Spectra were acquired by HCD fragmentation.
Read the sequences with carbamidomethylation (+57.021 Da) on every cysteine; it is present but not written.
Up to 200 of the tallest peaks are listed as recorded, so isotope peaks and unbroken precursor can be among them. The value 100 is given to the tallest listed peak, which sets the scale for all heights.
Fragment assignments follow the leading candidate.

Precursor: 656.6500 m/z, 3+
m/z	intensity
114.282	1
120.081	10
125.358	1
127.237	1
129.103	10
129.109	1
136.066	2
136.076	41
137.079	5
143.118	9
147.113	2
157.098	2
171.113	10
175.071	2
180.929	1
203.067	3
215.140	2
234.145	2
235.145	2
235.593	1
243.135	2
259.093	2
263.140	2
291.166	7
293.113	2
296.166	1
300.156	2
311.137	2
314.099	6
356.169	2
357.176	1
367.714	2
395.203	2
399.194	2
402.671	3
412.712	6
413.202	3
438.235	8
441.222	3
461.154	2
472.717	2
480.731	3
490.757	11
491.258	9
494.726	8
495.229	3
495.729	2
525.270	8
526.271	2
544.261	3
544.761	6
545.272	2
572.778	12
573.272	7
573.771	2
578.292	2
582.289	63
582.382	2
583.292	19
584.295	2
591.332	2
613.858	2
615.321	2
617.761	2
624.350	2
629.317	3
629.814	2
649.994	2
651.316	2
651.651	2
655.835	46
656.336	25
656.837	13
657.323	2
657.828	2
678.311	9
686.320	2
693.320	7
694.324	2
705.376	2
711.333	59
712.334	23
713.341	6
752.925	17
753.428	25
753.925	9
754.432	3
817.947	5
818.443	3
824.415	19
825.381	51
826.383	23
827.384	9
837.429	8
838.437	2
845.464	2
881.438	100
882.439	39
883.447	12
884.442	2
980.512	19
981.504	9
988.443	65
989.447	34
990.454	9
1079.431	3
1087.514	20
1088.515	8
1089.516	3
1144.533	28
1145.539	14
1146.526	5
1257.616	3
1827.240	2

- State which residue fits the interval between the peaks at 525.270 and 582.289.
  The interval measures 57.019 and matches glycine (G), residue mass 57.021.

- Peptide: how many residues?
  17 residues.

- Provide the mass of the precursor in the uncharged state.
  Neutral mass = 3 × (m/z − 1.00728) = 1966.928 Da.

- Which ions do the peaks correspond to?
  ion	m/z
b2-H2O 2+	120.081
y1-H2O	129.103
imm(Y)	136.076
imm(Y) 13C	137.079
int. GL-CO	143.118
y1	147.113
int. VG	157.098
int. GL	171.113
int. LE-CO	215.140
y2	234.145
int. LE	243.135
int. EE	259.093
y5 2+	263.140
y3	291.166
int. YE	293.113
int. GLE	300.156
y7 2+	356.169
int. GLEG	357.176
y8 2+	412.712
y4	438.235
y9 2+	441.222
y10 2+	490.757
y10 2+ 13C	491.258
b7 2+	494.726
b7 2+ 13C	495.229
b7 2+ 13C2	495.729
y5	525.270
y5 13C	526.271
b8 2+	544.261
y6	582.289
y6 13C	583.292
y6 13C2	584.295
b10 2+	629.317
b10 2+ 13C	629.814
b5	678.311
y7-H2O	693.320
y7-H2O 13C	694.324
y7	711.333
y7 13C	712.334
y7 13C2	713.341
y8	824.415
b6	825.381
b6 13C	826.383
b6 13C2	827.384
y9	881.438
y9 13C	882.439
y9 13C2	883.447
y10	980.512
b7	988.443
b7 13C	989.447
b7 13C2	990.454
b8	1087.514
b8 13C	1088.515
b8 13C2	1089.516
b9	1144.533
b9 13C	1145.539
b10	1257.616

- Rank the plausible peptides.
  KQYEEFYVGLEGSFGSK
Match probability: 99%